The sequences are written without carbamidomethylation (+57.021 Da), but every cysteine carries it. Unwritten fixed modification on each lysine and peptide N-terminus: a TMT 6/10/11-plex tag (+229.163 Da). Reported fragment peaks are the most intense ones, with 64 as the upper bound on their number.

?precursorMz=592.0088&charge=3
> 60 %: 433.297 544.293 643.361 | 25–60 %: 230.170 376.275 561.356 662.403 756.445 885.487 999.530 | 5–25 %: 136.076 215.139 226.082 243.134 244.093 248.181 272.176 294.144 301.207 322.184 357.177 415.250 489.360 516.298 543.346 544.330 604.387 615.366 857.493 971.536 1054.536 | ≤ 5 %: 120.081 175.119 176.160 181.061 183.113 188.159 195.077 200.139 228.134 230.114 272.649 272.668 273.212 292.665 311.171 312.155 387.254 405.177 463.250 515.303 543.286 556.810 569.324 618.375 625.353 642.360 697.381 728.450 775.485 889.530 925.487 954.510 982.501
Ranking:
1. ANEVLENLTQGK - firm
Chemical formula: C71[13C]8H134N18[15N]2O25
Calculated mass: 1773.0038 Da
Backbone bonds with an ion: 11 of 11
Protein match: Trafficking protein particle complex subunit 11 (TRAPPC11, Q7Z392)
Location: 645-656
Observed mass: 1773.005 Da
Residues whose order the peaks leave open: none
Fragment assignments:
mz,ion
200.139,internal NL-CO
215.139,internal LT
226.082,internal NE-H2O
228.134,internal NL
230.114,internal TQ
230.170,intact tag
243.134,internal LE
244.093,internal NE
272.668,y3-NH3++
273.212,a1
301.207,b1
357.177,internal LEN
376.275,y1
387.254,a2
415.250,b2
433.297,y2
516.298,a3
543.346,y3-H2O
544.293,b3
544.330,y3-NH3
561.356,y3
615.366,a4
625.353,b4-H2O
643.361,b4
662.403,y4
728.450,a5
756.445,b5
775.485,y5
857.493,a6
885.487,b6
889.530,y6
971.536,a7
982.501,b7-NH3
999.530,b7

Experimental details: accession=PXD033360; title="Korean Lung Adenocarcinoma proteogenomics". Sampled organism(s): Homo sapiens. The sample: material: lung tissue; clinical group: never-smoker lung adenocarcinoma without EGFR or ALK alteration; extract: tryptic peptides, high-pH reversed-phase fraction, global proteome; fraction: 4. Protease used: trypsin. Acquisition: HCD on Q Exactive.